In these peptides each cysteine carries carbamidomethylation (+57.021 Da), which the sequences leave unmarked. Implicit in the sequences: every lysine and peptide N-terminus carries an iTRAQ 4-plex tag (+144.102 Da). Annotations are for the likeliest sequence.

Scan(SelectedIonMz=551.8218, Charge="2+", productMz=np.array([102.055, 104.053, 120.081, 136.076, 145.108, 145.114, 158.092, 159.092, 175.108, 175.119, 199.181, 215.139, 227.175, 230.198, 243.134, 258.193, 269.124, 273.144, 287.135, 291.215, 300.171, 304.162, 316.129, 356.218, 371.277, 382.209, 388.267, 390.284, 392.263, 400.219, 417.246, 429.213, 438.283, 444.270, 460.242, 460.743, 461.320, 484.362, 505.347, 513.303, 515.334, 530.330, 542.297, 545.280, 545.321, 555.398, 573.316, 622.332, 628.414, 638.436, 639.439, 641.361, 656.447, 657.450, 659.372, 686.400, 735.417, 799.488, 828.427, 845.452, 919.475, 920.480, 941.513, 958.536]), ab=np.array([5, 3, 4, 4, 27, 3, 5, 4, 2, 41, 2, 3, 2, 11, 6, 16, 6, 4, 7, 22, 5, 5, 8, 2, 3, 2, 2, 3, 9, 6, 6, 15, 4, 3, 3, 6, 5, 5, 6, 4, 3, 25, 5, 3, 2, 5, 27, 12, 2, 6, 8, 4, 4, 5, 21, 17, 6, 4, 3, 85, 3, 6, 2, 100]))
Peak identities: 175.119 -> y1 +R | 304.162 -> y2 +E | 417.246 -> y3 +L | 530.330 -> y4 +L | 659.372 -> y5 +E | 845.452 -> y6 +W | 258.193 -> b1 +L | 444.270 -> b2 +W | 573.316 -> b3 +E | 686.400 -> b4 +L | 799.488 -> b5 +L | 158.092 -> y1-NH3 | 287.135 -> y2-NH3 | 400.219 -> y3-NH3 | 513.303 -> y4-NH3 | 641.361 -> y5-H2O | 828.427 -> y6-NH3 | 230.198 -> a1 | 545.321 -> a3 | 199.181 -> internal-LL-CO | 215.139 -> internal-EL-CO | 227.175 -> internal-LL | 243.134 -> internal-EL | 316.129 -> internal-WE | 356.218 -> internal-ELL | 429.213 -> internal-WEL | 542.297 -> internal-WELL | 102.055 -> Imm-E | 159.092 -> Imm-W | 145.108 -> tag ion
Sequence: LWELLER
Confidence in the match: very strong
Modifications: only the fixed ones; Calculated mass: 1101.6304 Da; Bond coverage: 6 of 6; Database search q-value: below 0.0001; Protein: ATP-binding cassette sub-family B member 10, mitochondrial (Abcb10, Q9JI39); Taxon: Mus musculus

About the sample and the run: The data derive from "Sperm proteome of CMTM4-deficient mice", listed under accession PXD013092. Origin (species): Mus musculus. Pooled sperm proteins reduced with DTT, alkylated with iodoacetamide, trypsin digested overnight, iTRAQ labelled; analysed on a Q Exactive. Digestion enzyme: trypsin. Which instrument? Q Exactive.